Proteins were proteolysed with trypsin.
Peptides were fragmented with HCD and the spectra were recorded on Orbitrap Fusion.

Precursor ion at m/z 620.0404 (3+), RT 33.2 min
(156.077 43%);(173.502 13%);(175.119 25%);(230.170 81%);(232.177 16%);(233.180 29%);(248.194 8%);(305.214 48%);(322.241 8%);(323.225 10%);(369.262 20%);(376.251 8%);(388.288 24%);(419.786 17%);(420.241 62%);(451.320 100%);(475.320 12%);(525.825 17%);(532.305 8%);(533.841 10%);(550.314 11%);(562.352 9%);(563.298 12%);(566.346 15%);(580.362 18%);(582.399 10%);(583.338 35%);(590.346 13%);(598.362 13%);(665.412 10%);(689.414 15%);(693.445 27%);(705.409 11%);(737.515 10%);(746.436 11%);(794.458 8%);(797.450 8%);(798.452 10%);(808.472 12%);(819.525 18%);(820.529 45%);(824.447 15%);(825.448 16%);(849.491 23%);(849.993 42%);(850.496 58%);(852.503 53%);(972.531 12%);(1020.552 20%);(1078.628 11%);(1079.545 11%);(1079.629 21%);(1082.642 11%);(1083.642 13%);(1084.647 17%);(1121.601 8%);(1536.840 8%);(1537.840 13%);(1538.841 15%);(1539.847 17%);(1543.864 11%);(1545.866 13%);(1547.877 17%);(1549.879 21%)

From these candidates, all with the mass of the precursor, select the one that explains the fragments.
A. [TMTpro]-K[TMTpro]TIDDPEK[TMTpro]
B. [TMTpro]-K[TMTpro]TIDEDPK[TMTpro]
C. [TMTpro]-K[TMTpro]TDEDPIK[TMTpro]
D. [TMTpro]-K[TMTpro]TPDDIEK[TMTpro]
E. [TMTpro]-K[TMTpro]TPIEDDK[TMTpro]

Candidate D.

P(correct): 0.99
Marked peaks: 451.32 -> y1+, 580.36 -> y2+, 693.45 -> y3+, 808.47 -> y4+, 1020.55 -> y6+, 1121.60 -> y7+, 737.52 -> b1+, 369.26 -> b1++, 419.79 -> b2++, 525.83 -> b4++, 583.34 -> b5++, 562.35 -> y2-H2O+, 305.21 -> intact tag